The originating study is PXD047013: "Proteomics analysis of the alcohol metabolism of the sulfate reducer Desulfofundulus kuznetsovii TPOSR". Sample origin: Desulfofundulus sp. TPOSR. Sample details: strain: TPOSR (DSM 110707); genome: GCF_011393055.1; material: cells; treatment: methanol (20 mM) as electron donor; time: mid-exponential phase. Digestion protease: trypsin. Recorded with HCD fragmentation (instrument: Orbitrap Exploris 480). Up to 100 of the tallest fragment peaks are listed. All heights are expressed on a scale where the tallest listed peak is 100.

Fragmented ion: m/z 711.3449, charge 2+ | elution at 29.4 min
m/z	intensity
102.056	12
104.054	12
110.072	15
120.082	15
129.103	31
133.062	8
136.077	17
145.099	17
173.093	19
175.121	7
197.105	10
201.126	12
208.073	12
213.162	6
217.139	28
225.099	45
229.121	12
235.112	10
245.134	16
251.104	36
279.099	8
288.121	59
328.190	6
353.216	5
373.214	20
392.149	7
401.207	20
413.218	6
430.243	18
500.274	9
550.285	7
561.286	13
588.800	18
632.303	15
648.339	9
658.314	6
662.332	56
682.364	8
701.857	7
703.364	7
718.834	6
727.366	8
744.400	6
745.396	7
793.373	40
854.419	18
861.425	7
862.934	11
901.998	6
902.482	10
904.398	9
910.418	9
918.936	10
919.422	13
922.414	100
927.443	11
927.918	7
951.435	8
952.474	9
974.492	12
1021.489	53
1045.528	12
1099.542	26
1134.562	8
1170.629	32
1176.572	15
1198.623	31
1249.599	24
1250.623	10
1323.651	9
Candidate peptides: {"TADLVEMTMGPTR": "near certain"}
PTMs: none; Elemental formula: C58H100N16O21S2; Theoretical neutral mass: 1420.6690 Da; Precursor mass error: +4.4 ppm; Share of listed intensity explained: 44%; Cleavages seen: 9 of 12; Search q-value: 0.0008; Peptide ends: one end was not made by the enzyme
Matched peaks:
m/z 102.06: imm. E
m/z 104.05: imm. M
m/z 145.10: a(2)
m/z 173.09: b(2)
m/z 175.12: y(1)
m/z 201.13: internal DL-28
m/z 213.16: internal LV
m/z 229.12: internal DL
m/z 288.12: b(3)
m/z 328.19: internal DLV
m/z 401.21: b(4)
m/z 413.22: y(4)-17
m/z 430.24: y(4)
m/z 500.27: b(5)
m/z 561.29: y(5)
m/z 662.33: y(6)
m/z 793.37: y(7)
m/z 904.40: y(8)-18
m/z 922.41: y(8)
m/z 1021.49: y(9)
m/z 1134.56: y(10)
m/z 1249.60: y(11)